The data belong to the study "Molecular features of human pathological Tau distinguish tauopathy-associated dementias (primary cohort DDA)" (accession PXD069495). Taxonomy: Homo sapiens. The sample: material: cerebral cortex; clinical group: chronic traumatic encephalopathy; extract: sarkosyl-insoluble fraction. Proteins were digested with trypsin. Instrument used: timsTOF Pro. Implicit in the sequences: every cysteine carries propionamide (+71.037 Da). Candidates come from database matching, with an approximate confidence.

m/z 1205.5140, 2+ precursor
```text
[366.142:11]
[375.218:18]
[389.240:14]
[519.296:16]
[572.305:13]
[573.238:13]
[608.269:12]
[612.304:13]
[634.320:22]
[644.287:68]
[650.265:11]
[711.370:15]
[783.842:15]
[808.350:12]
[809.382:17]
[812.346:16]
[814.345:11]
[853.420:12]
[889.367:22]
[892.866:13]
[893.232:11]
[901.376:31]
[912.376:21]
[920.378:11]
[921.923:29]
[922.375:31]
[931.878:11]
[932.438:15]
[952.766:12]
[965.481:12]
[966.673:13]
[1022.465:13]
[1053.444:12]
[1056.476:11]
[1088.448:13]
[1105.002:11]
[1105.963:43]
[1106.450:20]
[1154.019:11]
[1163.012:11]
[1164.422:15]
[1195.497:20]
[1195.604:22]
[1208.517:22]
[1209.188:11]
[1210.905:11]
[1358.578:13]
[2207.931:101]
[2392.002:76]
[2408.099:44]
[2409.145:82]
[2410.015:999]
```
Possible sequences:
1. TTPQSEMGGYYCNVCDCVVK, 90%
Calculated monoisotopic mass: 2409.0109 Da
Backbone bonds with an ion: 6 of 19
Protein: Zinc finger matrin-type protein 2 (ZMAT2, Q96NC0)
Species: Homo sapiens
Order not fixed by the main ion series: P3-E6, M7-G9, Y11-C15, C17-K20
Peak identities:
```text
[366.142:11] unknown
[375.218:18] unknown
[389.240:14] unknown
[519.296:16] y4
[572.305:13] unknown
[573.238:13] unknown
[608.269:12] unknown
[612.304:13] unknown
[634.320:22] y5
[644.287:68] b6
[650.265:11] unknown
[711.370:15] unknown
[783.842:15] unknown
[808.350:12] unknown
[809.382:17] unknown
[812.346:16] unknown
[814.345:11] b8-H2O
[853.420:12] unknown
[889.367:22] b9
[892.866:13] unknown
[893.232:11] unknown
[901.376:31] unknown
[912.376:21] unknown
[920.378:11] unknown
[921.923:29] unknown
[922.375:31] unknown
[931.878:11] unknown
[932.438:15] unknown
[952.766:12] unknown
[965.481:12] unknown
[966.673:13] unknown
[1022.465:13] unknown
[1053.444:12] unknown
[1056.476:11] unknown
[1088.448:13] unknown
[1105.002:11] unknown
[1105.963:43] unknown
[1106.450:20] unknown
[1154.019:11] unknown
[1163.012:11] unknown
[1164.422:15] unknown
[1195.497:20] unknown
[1195.604:22] unknown
[1208.517:22] unknown
[1209.188:11] unknown
[1210.905:11] unknown
[1358.578:13] y10
[2207.931:101] y18
[2392.002:76] unknown
[2408.099:44] unknown
[2409.145:82] unknown
[2410.015:999] p
```